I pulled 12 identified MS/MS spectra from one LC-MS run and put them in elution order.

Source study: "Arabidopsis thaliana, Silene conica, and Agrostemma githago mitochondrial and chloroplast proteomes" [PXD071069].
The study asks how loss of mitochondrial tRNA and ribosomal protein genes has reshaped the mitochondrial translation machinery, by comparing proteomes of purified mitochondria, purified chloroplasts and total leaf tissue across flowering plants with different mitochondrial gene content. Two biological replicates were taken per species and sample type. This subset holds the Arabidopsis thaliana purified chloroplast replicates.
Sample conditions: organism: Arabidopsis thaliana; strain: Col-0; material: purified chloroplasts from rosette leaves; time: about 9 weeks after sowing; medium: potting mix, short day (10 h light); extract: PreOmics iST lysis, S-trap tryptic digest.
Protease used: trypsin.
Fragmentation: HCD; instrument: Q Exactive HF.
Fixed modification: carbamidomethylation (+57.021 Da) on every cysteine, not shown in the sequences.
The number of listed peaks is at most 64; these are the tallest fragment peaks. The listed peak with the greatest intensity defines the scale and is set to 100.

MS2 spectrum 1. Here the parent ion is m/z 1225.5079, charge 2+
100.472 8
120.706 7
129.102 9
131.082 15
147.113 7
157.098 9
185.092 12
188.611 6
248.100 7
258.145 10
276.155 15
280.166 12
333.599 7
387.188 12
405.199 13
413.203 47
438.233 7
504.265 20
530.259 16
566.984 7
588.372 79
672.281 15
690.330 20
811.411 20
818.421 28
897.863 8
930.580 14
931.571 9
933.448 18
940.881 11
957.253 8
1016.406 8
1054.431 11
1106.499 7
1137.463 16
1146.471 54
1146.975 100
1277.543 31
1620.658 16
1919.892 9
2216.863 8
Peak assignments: 147.113 -> y1 +K; 276.155 -> y2 +E; 405.199 -> y3 +E; 504.265 -> y4 +V; 690.330 -> y6 +GE; 818.421 -> y7 +K; 933.448 -> y8 +D; 1277.543 -> y12; 1620.658 -> y17; 1054.431 -> y22++; 1146.471 -> y24++ +PS; 129.102 -> y1-H2O; 258.145 -> y2-H2O; 387.188 -> y3-H2O; 1137.463 -> y24-H2O++; 438.233 -> b5-H2O; 131.082 -> a2; 413.203 -> internal PSLD; 1146.975 -> y24++ isotope
Assignment: SAPSLDSGDGGGGDGGDDDKGEVEEK
Chance of being right: 90%
Elemental formula: C95H148N28O48 | Calculated monoisotopic mass: 2449.0001 Da

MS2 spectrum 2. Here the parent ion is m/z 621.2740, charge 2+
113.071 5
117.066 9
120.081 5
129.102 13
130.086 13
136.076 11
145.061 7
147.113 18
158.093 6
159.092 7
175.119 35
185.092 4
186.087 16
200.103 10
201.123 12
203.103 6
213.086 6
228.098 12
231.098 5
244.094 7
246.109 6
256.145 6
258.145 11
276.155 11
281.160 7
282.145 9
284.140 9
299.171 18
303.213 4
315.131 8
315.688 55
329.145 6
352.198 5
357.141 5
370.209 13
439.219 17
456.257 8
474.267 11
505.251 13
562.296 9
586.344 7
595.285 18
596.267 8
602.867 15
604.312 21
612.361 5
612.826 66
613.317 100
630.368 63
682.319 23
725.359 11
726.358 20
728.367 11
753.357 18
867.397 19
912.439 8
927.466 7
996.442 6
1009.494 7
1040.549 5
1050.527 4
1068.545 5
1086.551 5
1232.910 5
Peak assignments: 147.113 -> y1 +K; 276.155 -> y2 +E; 439.219 -> y3 +Y; 682.319 -> y5 +GW; 753.357 -> y6 +A; 867.397 -> y7 +N; 996.442 -> y8 +E; 145.061 -> b2 +SG; 246.109 -> b3 +T; 129.102 -> y1-H2O; 130.086 -> y1-NH3; 258.145 -> y2-H2O; 228.098 -> b3-H2O; 357.141 -> b4-H2O; 117.066 -> a2; 315.131 -> internal ENA; 136.076 -> Imm-Y; 159.092 -> Imm-W
Assignment: SGTENAGWYEK
Chance of being right: 99%
Elemental formula: C54H76N14O20 | Calculated monoisotopic mass: 1240.5360 Da

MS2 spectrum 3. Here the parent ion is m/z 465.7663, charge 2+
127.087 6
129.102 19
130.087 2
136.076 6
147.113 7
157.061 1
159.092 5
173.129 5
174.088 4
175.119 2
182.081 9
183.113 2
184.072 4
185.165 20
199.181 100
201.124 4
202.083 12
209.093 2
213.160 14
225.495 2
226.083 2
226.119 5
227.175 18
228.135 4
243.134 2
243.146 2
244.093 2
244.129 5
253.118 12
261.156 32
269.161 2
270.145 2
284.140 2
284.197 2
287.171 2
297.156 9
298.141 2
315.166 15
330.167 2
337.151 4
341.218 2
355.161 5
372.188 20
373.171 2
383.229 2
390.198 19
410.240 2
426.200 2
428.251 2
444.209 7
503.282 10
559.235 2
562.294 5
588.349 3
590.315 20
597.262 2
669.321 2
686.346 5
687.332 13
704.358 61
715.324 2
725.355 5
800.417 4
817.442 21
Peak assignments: 147.113 -> y1 +K; 261.156 -> y2 +N; 390.198 -> y3 +E; 503.282 -> y4 +I; 590.315 -> y5 +S; 704.358 -> y6 +N; 817.442 -> y7 +L; 227.175 -> b2 +LL; 341.218 -> b3 +N; 428.251 -> b4 +S; 129.102 -> y1-H2O; 130.087 -> y1-NH3; 243.146 -> y2-H2O; 244.129 -> y2-NH3; 372.188 -> y3-H2O; 373.171 -> y3-NH3; 686.346 -> y6-H2O; 687.332 -> y6-NH3; 800.417 -> y7-NH3; 410.240 -> b4-H2O; 199.181 -> a2; 173.129 -> internal SI-CO; 174.088 -> internal NS-CO; 183.113 -> internal SI-H2O; 184.072 -> internal NS-H2O; 201.124 -> internal SI; 202.083 -> internal NS; 226.083 -> internal EN-H2O; 228.135 -> internal LN; 243.134 -> internal IE; 244.093 -> internal EN; 297.156 -> internal LNS-H2O; 315.166 -> internal LNS; 330.167 -> internal SIE; 444.209 -> internal NSIE
Assignment: LLNSIENK
Chance of being right: 99%
Elemental formula: C40H71N11O14 | Calculated monoisotopic mass: 929.5182 Da

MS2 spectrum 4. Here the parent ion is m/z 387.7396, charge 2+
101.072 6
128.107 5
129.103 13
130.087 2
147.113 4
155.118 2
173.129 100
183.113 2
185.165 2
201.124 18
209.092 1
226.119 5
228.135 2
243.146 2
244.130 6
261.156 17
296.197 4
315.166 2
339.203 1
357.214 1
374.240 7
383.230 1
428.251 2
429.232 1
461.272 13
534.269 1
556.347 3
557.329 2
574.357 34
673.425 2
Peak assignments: 147.113 -> y1 +K; 261.156 -> y2 +N; 374.240 -> y3 +L; 461.272 -> y4 +S; 574.357 -> y5 +L; 673.425 -> y6 +V; 201.124 -> b2 +TV; 129.103 -> y1-H2O; 130.087 -> y1-NH3; 243.146 -> y2-H2O; 244.130 -> y2-NH3; 357.214 -> y3-NH3; 556.347 -> y5-H2O; 557.329 -> y5-NH3; 183.113 -> b2-H2O; 296.197 -> b3-H2O; 383.230 -> b4-H2O; 173.129 -> a2; 228.135 -> internal LN; 315.166 -> internal SLN; 428.251 -> internal LSLN
Assignment: TVLSLNK
Chance of being right: 99%
Elemental formula: C34H63N9O11 | Calculated monoisotopic mass: 773.4647 Da

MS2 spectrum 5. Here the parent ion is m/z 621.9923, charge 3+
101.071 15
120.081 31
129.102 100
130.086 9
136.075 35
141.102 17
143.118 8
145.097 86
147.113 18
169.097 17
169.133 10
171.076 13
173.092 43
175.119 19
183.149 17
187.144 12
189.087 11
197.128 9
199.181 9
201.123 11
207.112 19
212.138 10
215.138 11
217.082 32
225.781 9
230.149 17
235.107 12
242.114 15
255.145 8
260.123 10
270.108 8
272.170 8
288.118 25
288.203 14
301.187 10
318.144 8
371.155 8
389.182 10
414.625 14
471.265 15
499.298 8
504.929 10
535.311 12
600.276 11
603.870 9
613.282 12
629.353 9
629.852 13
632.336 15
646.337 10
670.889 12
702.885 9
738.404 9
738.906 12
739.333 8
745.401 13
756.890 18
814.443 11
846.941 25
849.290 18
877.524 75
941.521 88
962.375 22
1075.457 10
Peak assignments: 175.119 -> y1 +R; 272.170 -> y2 +P; 499.298 -> y4 +IN; 646.337 -> y5 +M[Oxidation]; 745.401 -> y6 +V; 941.521 -> y8 +PV; 471.265 -> y8++; 535.311 -> y9++ +K; 629.353 -> y11++ +ST; 702.885 -> y12++ +F; 738.404 -> y13++ +A; 173.092 -> b2 +TA; 260.123 -> b3 +S; 255.145 -> y2-NH3; 877.524 -> y8-CH4SO; 670.889 -> y12-CH4SO++; 242.114 -> b3-H2O; 371.155 -> b4-H2O; 145.097 -> a2; 270.108 -> internal ASE-H2O; 288.118 -> internal ASE; 120.081 -> Imm-F; 629.852 -> y11++ isotope; 738.906 -> y13++ isotope
Assignment: TASEAFSTKPVVM[Oxidation]INPR
Chance of being right: 99%
Elemental formula: C81H134N22O26S | Calculated monoisotopic mass: 1862.9560 Da

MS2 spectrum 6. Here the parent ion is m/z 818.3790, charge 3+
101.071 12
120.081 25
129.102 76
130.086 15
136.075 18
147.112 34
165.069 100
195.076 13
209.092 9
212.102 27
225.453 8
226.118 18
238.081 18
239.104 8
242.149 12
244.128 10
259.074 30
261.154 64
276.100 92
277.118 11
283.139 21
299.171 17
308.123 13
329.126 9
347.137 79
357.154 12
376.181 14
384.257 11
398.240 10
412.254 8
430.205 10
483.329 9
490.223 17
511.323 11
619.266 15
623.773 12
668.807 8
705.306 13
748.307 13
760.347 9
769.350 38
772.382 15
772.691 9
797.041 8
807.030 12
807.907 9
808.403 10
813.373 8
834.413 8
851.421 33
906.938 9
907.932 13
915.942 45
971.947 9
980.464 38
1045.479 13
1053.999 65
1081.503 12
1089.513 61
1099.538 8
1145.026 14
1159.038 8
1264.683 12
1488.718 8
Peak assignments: 147.112 -> y1 +K; 261.154 -> y2 +N; 376.181 -> y3 +D; 490.223 -> y4 +N; 619.266 -> y5 +E; 748.307 -> y6 +E; 772.382 -> y13++; 807.907 -> y14++ +A; 851.421 -> y15++ +S; 915.942 -> y16++ +E; 980.464 -> y17++ +E; 1053.999 -> y18++ +F; 1089.513 -> y19++ +A; 276.100 -> b2 +M[Oxidation]Q; 347.137 -> b3 +A; 129.102 -> y1-H2O; 130.086 -> y1-NH3; 244.128 -> y2-NH3; 906.938 -> y16-H2O++; 971.947 -> y17-NH3++; 1045.479 -> y18-NH3++; 212.102 -> b2-CH4SO; 259.074 -> b2-NH3; 283.139 -> b3-CH4SO; 329.126 -> b3-H2O; 430.205 -> b4-CH4SO; 797.041 -> parent-CH4SO+++; 242.149 -> internal AGL; 277.118 -> internal FE; 101.071 -> Imm-Q; 120.081 -> Imm-F; 808.403 -> y14++ isotope
Assignment: M[Oxidation]QAFEESAGLNRLEIEENDNK
Chance of being right: 99%
Elemental formula: C101H161N29O40S | Calculated monoisotopic mass: 2452.1176 Da

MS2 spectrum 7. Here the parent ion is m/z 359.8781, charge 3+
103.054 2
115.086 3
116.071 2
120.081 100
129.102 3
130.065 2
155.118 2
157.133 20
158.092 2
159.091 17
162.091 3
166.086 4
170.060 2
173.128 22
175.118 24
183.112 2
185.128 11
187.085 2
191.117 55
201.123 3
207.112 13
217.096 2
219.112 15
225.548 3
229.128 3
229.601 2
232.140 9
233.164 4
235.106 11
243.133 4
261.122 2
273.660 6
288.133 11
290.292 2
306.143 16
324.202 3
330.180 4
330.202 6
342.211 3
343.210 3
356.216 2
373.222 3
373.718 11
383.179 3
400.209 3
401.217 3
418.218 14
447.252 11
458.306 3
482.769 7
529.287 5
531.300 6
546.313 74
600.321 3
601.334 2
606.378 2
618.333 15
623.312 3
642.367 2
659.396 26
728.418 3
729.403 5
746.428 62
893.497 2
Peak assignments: 546.313 -> y4; 273.660 -> y4++; 659.396 -> y5 +I; 330.202 -> y5++; 746.428 -> y6 +S; 373.718 -> y6++; 893.497 -> y7 +F; 447.252 -> y7++; 482.769 -> y8++ +A; 185.128 -> b2 +IA; 129.102 -> y1-H2O; 343.210 -> y3-NH3; 529.287 -> y4-NH3; 642.367 -> y5-NH3; 728.418 -> y6-H2O; 729.403 -> y6-NH3; 401.217 -> b4-H2O; 157.133 -> a2; 173.128 -> internal SI-CO; 183.112 -> internal SI-H2O; 191.117 -> internal AF-CO; 201.123 -> internal SI; 207.112 -> internal FS-CO; 217.096 -> internal FS-H2O; 219.112 -> internal AF; 235.106 -> internal FS; 288.133 -> internal AFS-H2O; 306.143 -> internal AFS; 400.209 -> internal WGR; 120.081 -> Imm-F; 159.091 -> Imm-W
Assignment: IAFSIWGRK
Chance of being right: 99%
Elemental formula: C52H80N14O11 | Calculated monoisotopic mass: 1076.6131 Da

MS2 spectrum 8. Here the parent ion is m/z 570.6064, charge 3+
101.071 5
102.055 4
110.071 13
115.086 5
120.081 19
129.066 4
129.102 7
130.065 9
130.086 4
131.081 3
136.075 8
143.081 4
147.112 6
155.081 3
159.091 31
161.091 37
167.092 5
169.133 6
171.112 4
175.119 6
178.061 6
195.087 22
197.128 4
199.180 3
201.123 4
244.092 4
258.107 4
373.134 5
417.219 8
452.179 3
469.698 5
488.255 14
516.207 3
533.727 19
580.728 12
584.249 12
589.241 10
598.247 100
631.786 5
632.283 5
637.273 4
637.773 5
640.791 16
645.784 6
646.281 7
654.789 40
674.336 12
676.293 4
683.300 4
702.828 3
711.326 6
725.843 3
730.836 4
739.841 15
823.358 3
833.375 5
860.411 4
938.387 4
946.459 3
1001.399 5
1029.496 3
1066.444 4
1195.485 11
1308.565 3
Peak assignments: 161.091 -> y2 +AA; 195.087 -> b2 +GH; 676.293 -> b6; 823.358 -> b7 +F; 938.387 -> b8 +D; 469.698 -> b8++; 1066.444 -> b9 +Q; 533.727 -> b9++; 1195.485 -> b10 +E; 598.247 -> b10++; 1308.565 -> b11 +L; 654.789 -> b11++; 711.326 -> b12++ +L; 739.841 -> b13++ +G; 143.081 -> y2-H2O; 589.241 -> b10-H2O++; 645.784 -> b11-H2O++; 646.281 -> b11-NH3++; 730.836 -> b13-H2O++; 167.092 -> a2; 129.066 -> internal GA; 171.112 -> internal LG; 244.092 -> internal DQ; 258.107 -> internal QE; 373.134 -> internal DQE; 101.071 -> Imm-Q; 102.055 -> Imm-E; 110.071 -> Imm-H; 120.081 -> Imm-F; 159.091 -> Imm-W
Assignment: GHGTWHFDQELLGAAA
Chance of being right: 99%
Elemental formula: C77H108N22O23 | Calculated monoisotopic mass: 1708.7958 Da

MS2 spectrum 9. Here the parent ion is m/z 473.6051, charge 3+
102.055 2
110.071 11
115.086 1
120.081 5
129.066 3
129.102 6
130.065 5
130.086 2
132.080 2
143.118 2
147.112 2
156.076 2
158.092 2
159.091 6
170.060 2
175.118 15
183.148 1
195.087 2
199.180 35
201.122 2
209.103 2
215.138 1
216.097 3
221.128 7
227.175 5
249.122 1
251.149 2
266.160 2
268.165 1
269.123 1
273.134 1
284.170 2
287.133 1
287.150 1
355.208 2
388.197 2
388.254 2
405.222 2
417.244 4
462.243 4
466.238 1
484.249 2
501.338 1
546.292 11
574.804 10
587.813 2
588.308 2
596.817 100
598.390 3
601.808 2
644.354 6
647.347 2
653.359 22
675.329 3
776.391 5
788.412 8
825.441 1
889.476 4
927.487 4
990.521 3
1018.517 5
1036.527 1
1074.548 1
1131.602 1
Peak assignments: 175.118 -> y1 +R; 417.244 -> y3 +LE; 546.292 -> y4 +E; 675.329 -> y5 +E; 788.412 -> y6 +L; 596.817 -> y9++ +TFR; 653.359 -> y10++ +I; 227.175 -> b2 +LI; 158.092 -> y1-NH3; 287.133 -> y2-NH3; 927.487 -> y7-NH3; 1074.548 -> y8-NH3; 587.813 -> y9-H2O++; 588.308 -> y9-NH3++; 644.354 -> y10-H2O++; 199.180 -> a2; 215.138 -> internal IT; 221.128 -> internal TF-CO; 249.122 -> internal TF; 405.222 -> internal TFR; 102.055 -> Imm-E; 120.081 -> Imm-F
Assignment: LITFRLEELER
Chance of being right: 99%
Elemental formula: C64H107N17O19 | Calculated monoisotopic mass: 1417.7929 Da

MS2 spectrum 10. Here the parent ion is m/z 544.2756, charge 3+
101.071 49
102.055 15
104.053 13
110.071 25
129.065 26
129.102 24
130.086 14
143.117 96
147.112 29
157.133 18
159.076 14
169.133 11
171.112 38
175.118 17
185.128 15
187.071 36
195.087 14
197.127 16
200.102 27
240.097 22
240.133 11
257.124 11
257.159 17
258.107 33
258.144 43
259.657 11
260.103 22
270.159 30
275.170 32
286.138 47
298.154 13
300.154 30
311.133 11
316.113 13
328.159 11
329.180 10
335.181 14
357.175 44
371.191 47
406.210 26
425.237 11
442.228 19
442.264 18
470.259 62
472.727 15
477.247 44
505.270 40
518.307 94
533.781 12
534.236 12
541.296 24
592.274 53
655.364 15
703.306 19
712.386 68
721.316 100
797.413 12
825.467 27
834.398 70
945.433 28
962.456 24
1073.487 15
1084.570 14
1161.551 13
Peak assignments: 147.112 -> y1 +K; 275.170 -> y2 +Q; 406.210 -> y3 +M; 477.247 -> y4 +A; 592.274 -> y5 +D; 721.316 -> y6 +E; 834.398 -> y7 +L; 962.456 -> y8 +Q; 1161.551 -> y10 +AQ; 171.112 -> b2 +VA; 286.138 -> b3 +D; 357.175 -> b4 +A; 470.259 -> b5 +L; 541.296 -> b6 +A; 797.413 -> b8 +QQ; 129.102 -> y1-H2O; 130.086 -> y1-NH3; 257.159 -> y2-H2O; 703.306 -> y6-H2O; 945.433 -> y8-NH3; 472.727 -> y8-H2O++; 1073.487 -> y9-NH3; 143.117 -> a2; 258.144 -> a3; 329.180 -> a4; 442.264 -> a5; 157.133 -> internal AL-CO; 159.076 -> internal AD-CO; 185.128 -> internal AL; 187.071 -> internal AD; 200.102 -> internal AQ; 257.124 -> internal QQ; 258.107 -> internal ADA; 260.103 -> internal MQ; 300.154 -> internal DAL; 316.113 -> internal EDA; 328.159 -> internal AQQ; 371.191 -> internal QLE; 101.071 -> Imm-Q; 102.055 -> Imm-E; 104.053 -> Imm-M
Assignment: VADALAQQLEDAMQK
Chance of being right: 99%
Elemental formula: C68H115N19O25S | Calculated monoisotopic mass: 1629.8032 Da

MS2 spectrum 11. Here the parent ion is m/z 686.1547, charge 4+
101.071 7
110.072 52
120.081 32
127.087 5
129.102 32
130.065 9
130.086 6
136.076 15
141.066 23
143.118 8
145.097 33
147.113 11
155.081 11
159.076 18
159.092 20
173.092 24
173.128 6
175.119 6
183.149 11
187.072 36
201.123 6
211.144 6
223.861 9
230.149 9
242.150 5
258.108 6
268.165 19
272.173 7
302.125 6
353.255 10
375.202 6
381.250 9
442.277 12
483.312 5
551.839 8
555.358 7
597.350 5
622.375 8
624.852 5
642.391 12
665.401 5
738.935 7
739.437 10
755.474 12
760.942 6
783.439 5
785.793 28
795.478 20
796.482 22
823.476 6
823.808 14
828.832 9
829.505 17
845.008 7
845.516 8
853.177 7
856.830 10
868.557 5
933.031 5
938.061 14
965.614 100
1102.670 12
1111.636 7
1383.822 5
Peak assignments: 175.119 -> y1 +R; 272.173 -> y2 +P; 442.277 -> y4 +GL; 555.358 -> y5 +I; 642.391 -> y6 +S; 755.474 -> y7 +L; 868.557 -> y8 +L; 965.614 -> y9 +P; 483.312 -> y9++; 1102.670 -> y10 +H; 551.839 -> y10++; 665.401 -> y12++ +NL; 738.935 -> y13++ +F; 795.478 -> y14++ +L; 845.008 -> y15++ +V; 938.061 -> y16++ +W; 796.482 -> y21+++; 828.832 -> y22+++ +P; 187.072 -> b2 +AD; 258.108 -> b3 +A; 624.852 -> b12-NH3++; 159.076 -> a2; 127.087 -> internal PG-CO; 155.081 -> internal PG; 173.128 -> internal LS-CO; 183.149 -> internal PL-CO; 201.123 -> internal LS; 211.144 -> internal PL; 230.149 -> internal TK; 268.165 -> internal PGL; 375.202 -> internal LFN; 381.250 -> internal PGLI; 110.072 -> Imm-H; 120.081 -> Imm-F; 159.092 -> Imm-W; 739.437 -> y13++ isotope; 845.516 -> y15++ isotope
Assignment: ADAPGLITKWVLFNLHPLLSIGLPR
Chance of being right: 99%
Elemental formula: C131H209N33O31 | Calculated monoisotopic mass: 2740.5792 Da

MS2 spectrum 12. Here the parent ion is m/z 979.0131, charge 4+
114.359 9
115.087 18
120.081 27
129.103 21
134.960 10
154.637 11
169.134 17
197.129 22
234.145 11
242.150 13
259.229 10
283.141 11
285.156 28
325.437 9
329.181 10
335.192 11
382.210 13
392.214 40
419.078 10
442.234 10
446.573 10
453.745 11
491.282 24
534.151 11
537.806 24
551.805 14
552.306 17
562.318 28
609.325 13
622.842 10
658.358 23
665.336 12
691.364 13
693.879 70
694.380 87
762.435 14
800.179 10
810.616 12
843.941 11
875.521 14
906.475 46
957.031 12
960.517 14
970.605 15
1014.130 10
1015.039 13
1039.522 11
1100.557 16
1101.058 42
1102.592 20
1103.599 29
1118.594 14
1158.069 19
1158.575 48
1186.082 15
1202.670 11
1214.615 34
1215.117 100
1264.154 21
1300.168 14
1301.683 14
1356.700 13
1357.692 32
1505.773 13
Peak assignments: 234.145 -> y2 +SK; 335.192 -> y3 +T; 392.214 -> y4 +G; 491.282 -> y5 +V; 562.318 -> y6 +A; 762.435 -> y8 +SI; 875.521 -> y9 +I; 843.941 -> y15++; 957.031 -> y17++ +II; 1100.557 -> y20++ +GDD; 1158.069 -> y21++ +D; 1214.615 -> y22++ +I; 1264.154 -> y23++ +V; 1356.700 -> y25++ +NA; 242.150 -> b3 +AAV; 329.181 -> b4 +S; 906.475 -> b9; 453.745 -> b9++; 1102.592 -> b11 +PV; 551.805 -> b11++; 658.358 -> b13++ +VN; 693.879 -> b14++ +A; 129.103 -> y1-H2O; 382.210 -> b5-H2O; 115.087 -> a2; 285.156 -> internal VNA; 552.306 -> b11++ isotope; 694.380 -> b14++ isotope; 1101.058 -> y20++ isotope; 1158.575 -> y21++ isotope
Assignment: AAVSALQHQPVVNAVIDGDDIIYRDYVDISIAVGTSK
Chance of being right: 99%
Elemental formula: C173H278N46O57 | Calculated monoisotopic mass: 3912.0269 Da